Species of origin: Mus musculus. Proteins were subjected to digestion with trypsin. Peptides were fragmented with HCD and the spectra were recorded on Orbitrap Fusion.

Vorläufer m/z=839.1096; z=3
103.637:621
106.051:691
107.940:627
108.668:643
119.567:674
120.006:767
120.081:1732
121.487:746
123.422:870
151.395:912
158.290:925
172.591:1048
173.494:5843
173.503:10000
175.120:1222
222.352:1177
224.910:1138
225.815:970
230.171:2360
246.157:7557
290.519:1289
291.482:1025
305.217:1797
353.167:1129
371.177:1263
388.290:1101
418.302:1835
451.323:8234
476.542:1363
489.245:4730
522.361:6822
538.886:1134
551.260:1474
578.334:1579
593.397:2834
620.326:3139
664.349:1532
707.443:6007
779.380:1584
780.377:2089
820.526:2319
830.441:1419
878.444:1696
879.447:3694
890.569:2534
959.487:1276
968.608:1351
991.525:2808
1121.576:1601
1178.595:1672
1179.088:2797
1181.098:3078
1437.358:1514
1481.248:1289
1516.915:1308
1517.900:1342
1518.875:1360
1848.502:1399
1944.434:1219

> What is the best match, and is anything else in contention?
LGEHNIDVLEGNEQFINAAK(tmtpro) (very strong, 99%)

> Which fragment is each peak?
120.081 (Imm-F), 305.217 (whole tag), 451.323 (y1), 522.361 (y2), 551.260 (b5), 593.397 (y3), 664.349 (b6), 707.443 (y4), 779.380 (b7), 820.526 (y5), 878.444 (b8), 991.525 (b9)